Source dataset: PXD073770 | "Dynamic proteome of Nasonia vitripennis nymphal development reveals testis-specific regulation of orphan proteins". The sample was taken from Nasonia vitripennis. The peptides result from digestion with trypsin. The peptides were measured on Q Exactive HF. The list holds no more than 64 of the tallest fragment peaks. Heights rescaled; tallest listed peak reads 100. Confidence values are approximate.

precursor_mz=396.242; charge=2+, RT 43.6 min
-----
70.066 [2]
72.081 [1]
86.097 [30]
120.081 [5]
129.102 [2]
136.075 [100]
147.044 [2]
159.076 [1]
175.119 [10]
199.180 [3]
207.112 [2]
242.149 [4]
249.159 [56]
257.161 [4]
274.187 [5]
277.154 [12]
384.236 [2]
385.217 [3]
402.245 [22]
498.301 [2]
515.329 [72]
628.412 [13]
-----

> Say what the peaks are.
y1 175.12 | y5 515.33 | y6 628.41 | b2 277.15 | y5-NH3 498.30 | a2 249.16 | internal AGL 242.15 | imm. V 72.08 | imm. L/I 86.10 | imm. Y 136.08

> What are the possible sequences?
YLVAGLR
Assignment confidence: highly likely

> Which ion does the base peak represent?
m/z 136.075 is identified as imm. Y, representing the immonium ion of tyrosine.

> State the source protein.
GCF C-terminal domain-containing protein (A0A7M7LL52), residues 748 to 754 (not unique: other genes encoding it, 1).

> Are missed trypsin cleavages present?
No site was missed.